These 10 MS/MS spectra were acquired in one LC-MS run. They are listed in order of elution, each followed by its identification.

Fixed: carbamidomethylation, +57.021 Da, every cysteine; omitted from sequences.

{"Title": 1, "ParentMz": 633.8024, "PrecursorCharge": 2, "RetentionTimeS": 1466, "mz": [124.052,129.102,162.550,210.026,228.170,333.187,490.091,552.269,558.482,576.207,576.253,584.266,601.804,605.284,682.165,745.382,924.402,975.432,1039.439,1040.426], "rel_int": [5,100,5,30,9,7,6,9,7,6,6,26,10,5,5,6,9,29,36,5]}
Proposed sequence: VKDDM[Oxidation]TEVTGR
Confidence: strong
Mods: oxidation on M5
Mass error: -1.5 ppm
Explained intensity: 44%
Assignments:
- b2, 228.170
- y3, 333.187
- y10-CH4SO²⁺, 552.269
- y10²⁺, 584.266
- precursor-CH4SO²⁺, 601.804
- y7-CH4SO, 745.382
- y8, 924.402
- y9-CH4SO, 975.432
- y9, 1039.439

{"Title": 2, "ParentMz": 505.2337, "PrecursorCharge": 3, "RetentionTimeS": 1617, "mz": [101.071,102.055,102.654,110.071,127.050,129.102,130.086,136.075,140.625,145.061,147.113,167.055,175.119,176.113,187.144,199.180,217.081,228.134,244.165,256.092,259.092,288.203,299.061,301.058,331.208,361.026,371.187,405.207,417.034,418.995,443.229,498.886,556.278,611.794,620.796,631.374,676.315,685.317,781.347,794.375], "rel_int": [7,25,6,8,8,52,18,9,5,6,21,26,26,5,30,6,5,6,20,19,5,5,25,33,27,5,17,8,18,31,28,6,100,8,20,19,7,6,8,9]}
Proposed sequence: GSEEPEGREPDGVR
Confidence: strong
Mods: none
Mass error: -0.8 ppm
Explained intensity: 40%
Assignments:
- immonium E, 102.055
- b2-H2O, 127.050
- b2, 145.061
- y1, 175.119
- b3-H2O, 256.092
- y3, 331.208
- y8²⁺, 443.229
- y10²⁺, 556.278
- y11-H2O²⁺, 611.794
- y11²⁺, 620.796
- y12-H2O²⁺, 676.315
- y12²⁺, 685.317

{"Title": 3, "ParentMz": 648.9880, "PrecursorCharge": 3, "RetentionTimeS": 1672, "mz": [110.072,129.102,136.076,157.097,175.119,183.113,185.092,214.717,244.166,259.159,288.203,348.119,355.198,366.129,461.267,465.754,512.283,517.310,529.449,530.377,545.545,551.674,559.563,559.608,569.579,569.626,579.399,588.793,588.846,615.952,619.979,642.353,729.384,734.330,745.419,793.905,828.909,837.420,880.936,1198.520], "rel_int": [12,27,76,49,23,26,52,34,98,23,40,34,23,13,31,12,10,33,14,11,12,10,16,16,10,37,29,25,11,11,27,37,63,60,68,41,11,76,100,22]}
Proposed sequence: SPSSESSPQHPTPPTRPR
Confidence: strong
Mods: none
Mass error: -1.4 ppm
Explained intensity: 39%
From protein: Dual specificity mitogen-activated protein kinase kinase 7 (Map2k7, Q8CE90)
Protein's organism: Mus musculus
Assignments:
- immonium H, 110.072
- a2, 157.097
- y1, 175.119
- b2, 185.092
- y8²⁺, 461.267
- y17³⁺, 619.979
- y11²⁺, 642.353
- y13²⁺, 729.384
- y14²⁺, 793.905
- y15-NH3²⁺, 828.909
- y15²⁺, 837.420
- y16²⁺, 880.936

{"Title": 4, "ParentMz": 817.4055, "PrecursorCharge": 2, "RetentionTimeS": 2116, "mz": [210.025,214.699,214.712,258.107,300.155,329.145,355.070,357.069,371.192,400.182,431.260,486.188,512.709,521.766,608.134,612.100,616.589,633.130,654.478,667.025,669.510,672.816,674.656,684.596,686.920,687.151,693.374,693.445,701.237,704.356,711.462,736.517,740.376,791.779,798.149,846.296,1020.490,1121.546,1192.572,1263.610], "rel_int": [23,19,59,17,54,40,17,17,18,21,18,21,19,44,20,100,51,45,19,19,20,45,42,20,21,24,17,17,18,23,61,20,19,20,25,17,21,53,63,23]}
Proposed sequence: IDAAAATTTNASDGNIK
Confidence: strong
Mods: none
Mass error: +0.6 ppm
Explained intensity: 29%
From protein: Protein FAM13B (Fam13b, Q8K2H3)
Protein's organism: Mus musculus
Assignments:
- internal-DAA, 258.107
- b3, 300.155
- internal-DAAA, 329.145
- b4, 371.192
- internal-DGNI, 400.182
- y4, 431.260
- y7, 704.356
- y10, 1020.490
- y11, 1121.546
- y12, 1192.572
- y13, 1263.610

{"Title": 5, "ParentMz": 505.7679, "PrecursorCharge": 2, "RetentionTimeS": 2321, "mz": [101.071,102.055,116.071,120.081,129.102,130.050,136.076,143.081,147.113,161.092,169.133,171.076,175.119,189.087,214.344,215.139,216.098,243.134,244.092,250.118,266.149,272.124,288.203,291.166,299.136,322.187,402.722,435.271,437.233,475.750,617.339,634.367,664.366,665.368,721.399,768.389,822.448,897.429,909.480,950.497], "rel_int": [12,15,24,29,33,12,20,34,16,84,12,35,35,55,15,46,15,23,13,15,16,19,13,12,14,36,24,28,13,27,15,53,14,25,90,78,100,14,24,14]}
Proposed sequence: TSTSQAIFR
Confidence: very strong
Mods: none
Mass error: +2.0 ppm
Explained intensity: 56%
From protein: Aspartate--tRNA ligase, cytoplasmic (Dars1, Q922B2)
Protein's organism: Mus musculus
Assignments:
- immonium Q, 101.071
- immonium F, 120.081
- a2, 161.092
- b2-H2O, 171.076
- y1, 175.119
- b2, 189.087
- internal-SQ, 216.098
- b3-H2O, 272.124
- y2, 322.187
- y7-H2O²⁺, 402.722
- y3, 435.271
- y5-NH3, 617.339
- y5, 634.367
- y6, 721.399
- y7, 822.448
- y8, 909.480

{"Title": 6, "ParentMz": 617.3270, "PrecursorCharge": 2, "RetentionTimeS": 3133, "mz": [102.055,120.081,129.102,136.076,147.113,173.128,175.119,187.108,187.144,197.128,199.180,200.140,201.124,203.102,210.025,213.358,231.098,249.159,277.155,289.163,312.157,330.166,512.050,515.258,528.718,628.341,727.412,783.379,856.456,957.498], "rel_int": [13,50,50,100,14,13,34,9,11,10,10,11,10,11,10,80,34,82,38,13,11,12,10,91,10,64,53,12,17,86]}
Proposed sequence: YLTEVLPENR
Confidence: very strong
Mods: none
Mass error: -0.5 ppm
Explained intensity: 68%
From protein: Kinetochore-associated protein 1 (Kntc1, Q8C3Y4)
Protein's organism: Mus musculus
Assignments:
- immonium E, 102.055
- immonium Y, 136.076
- y1, 175.119
- internal-TE-CO, 203.102
- internal-TE, 231.098
- a2, 249.159
- b2, 277.155
- y2, 289.163
- internal-TEV-H2O, 312.157
- internal-TEV, 330.166
- y4, 515.258
- y5, 628.341
- y6, 727.412
- y7, 856.456
- y8, 957.498

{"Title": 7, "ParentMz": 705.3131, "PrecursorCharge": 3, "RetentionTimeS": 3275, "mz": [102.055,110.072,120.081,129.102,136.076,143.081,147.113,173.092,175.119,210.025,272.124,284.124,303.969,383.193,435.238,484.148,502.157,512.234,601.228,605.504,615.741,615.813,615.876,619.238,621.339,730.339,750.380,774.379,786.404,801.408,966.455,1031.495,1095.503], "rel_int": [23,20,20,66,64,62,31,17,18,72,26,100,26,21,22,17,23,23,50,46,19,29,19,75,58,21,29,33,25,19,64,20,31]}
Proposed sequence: ESM[Oxidation]SSVPADVETDESVLM[Oxidation]R
Confidence: strong
Mods: oxidation on M3 and oxidation on M18
Mass error: -0.8 ppm
Explained intensity: 44%
From protein: Histone RNA hairpin-binding protein (Slbp, P97440)
Protein's organism: Mus musculus
Assignments:
- a1, 102.055
- y1, 175.119
- internal-PAD, 284.124
- internal-VPAD, 383.193
- y3, 435.238
- internal-PADVE, 512.234
- b6-H2O, 619.238
- y5, 621.339
- y13-H2O²⁺, 730.339
- y6, 750.380
- y7-CH4SO, 801.408
- y8, 966.455
- y9-CH4SO, 1031.495
- y9, 1095.503

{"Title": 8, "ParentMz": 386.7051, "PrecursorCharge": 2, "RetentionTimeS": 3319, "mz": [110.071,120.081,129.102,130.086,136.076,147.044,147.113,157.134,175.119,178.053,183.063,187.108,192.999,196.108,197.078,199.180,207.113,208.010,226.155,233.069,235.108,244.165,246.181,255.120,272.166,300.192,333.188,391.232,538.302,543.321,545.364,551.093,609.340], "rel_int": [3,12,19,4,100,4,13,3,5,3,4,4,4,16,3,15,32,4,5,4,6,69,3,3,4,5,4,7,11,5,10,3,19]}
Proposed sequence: KDPGMPK
Confidence: strong
Mods: none
Mass error: +1.0 ppm
Explained intensity: 27%
From protein: Probable ATP-dependent RNA helicase DHX34 (Dhx34, Q9DBV3)
Protein's organism: Mus musculus
Assignments:
- y1-H2O, 129.102
- y1-NH3, 130.086
- y1, 147.113
- y2-H2O, 226.155
- y2, 244.165

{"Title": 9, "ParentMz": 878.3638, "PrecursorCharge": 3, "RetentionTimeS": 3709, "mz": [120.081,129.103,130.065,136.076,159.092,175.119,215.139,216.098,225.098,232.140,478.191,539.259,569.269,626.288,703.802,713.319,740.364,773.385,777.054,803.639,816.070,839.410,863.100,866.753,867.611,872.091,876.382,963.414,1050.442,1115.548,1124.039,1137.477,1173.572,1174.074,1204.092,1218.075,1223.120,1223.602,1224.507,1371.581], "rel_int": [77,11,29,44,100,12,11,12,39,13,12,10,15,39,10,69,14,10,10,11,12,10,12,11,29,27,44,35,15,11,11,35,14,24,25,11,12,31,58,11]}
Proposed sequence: GSFDATGSGFSM[Oxidation]TFSSSSYSSSGYGR
Confidence: strong
Mods: oxidation on M12
Mass error: +1.4 ppm
Explained intensity: 48%
From protein: Plectin (Plec, Q9QXS1)
Protein's organism: Mus musculus
Assignments:
- immonium F, 120.081
- immonium Y, 136.076
- y1, 175.119
- y2, 232.140
- b5, 478.191
- y5, 539.259
- y6, 626.288
- y7, 713.319
- y8, 876.382
- y9, 963.414
- y10, 1050.442
- y11, 1137.477
- y12, 1224.507
- y13, 1371.581

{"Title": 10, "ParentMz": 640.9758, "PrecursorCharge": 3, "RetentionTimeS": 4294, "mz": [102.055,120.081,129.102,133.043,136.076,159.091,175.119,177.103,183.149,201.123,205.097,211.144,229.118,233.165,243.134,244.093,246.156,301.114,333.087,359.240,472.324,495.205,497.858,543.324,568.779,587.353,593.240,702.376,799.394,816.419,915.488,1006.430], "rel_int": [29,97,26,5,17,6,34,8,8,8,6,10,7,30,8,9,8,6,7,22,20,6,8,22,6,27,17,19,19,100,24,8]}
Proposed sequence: IFCGDLGNEVNDDILAR
Confidence: very strong
Mods: only the fixed ones
Mass error: +0.4 ppm
Explained intensity: 79%
From protein: RNA-binding protein 42 (Rbm42, Q91V81)
Protein's organism: Mus musculus
Assignments:
- immonium E, 102.055
- immonium F, 120.081
- immonium C(cam), 133.043
- y1, 175.119
- internal-DL-CO, 201.123
- internal-DL, 229.118
- a2, 233.165
- internal-NE, 244.093
- y2, 246.156
- internal-GNE, 301.114
- internal-CGD, 333.087
- y3, 359.240
- y4, 472.324
- y5, 587.353
- b5, 593.240
- y6, 702.376
- y7-NH3, 799.394
- y7, 816.419
- y8, 915.488
- b9, 1006.430

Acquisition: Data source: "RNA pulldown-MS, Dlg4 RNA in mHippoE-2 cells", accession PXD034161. The sample is from Mus musculus. The study seeks RNA-binding proteins that prefer m6A-modified RNA, using a biotinylated RNA bait from a known m6A site in the Dlg4 (PSD-95) mRNA 3'-UTR. Lysates of a mouse hippocampal cell line were pulled down with m6A-RNA, unmodified A-RNA or no RNA, and the eluates were compared by proteomics. Sample details: strain: mHippoE-2; material: hippocampal cell line lysate; extract: RNA pulldown, streptavidin-agarose, biotin elution. Proteolytic enzyme: trypsin. Spectra were acquired on Q Exactive HF.